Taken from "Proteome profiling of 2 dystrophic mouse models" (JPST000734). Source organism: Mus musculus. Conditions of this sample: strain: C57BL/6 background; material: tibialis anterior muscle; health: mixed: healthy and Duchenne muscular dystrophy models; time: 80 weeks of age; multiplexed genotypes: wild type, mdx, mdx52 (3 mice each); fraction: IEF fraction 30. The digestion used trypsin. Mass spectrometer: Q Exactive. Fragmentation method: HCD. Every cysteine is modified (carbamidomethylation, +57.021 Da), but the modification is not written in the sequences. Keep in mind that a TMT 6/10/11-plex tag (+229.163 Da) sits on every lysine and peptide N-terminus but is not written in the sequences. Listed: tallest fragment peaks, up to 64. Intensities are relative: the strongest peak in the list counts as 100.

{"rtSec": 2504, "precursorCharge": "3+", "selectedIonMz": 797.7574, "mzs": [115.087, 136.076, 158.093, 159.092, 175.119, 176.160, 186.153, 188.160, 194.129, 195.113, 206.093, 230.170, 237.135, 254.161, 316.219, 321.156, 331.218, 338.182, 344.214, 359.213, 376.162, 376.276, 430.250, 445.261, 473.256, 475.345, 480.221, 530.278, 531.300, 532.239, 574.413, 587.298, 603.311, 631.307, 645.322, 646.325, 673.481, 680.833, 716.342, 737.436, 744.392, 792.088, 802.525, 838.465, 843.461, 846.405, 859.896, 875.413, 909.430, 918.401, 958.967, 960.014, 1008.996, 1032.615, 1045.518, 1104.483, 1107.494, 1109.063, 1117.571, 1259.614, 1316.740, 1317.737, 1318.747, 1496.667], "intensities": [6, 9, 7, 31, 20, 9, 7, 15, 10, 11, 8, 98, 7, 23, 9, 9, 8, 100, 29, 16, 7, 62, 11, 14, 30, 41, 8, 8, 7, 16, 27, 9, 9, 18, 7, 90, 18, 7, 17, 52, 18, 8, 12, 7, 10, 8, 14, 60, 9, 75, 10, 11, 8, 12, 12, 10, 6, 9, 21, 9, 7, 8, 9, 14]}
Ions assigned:
159.092 → W immonium
230.170 → tag ion
316.219 → a1
344.214 → b1
376.276 → y1
445.261 → a2
473.256 → b2
475.345 → y2
530.278 → b3
574.413 → y3
587.298 → b4
673.481 → y4
716.342 → b5
737.436 → y10(2+)
792.088 → precursor-NH3(3+)
802.525 → y5
838.465 → y12(2+)
859.896 → b13(2+)
909.430 → b14(2+)
918.401 → b7
958.967 → b15(2+)
960.014 → y15(2+)
1032.615 → y7
1104.483 → b8
Proposed peptides:
1. NEGGESDWVRTEEVVVK (99%)
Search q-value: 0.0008 | Source protein: Titin (Ttn, A2ASS6) | Residues: 19968-19984 | Neutral mass: 2390.250 Da | Order taken from the database: S6-D7, V9-R10, T11-E12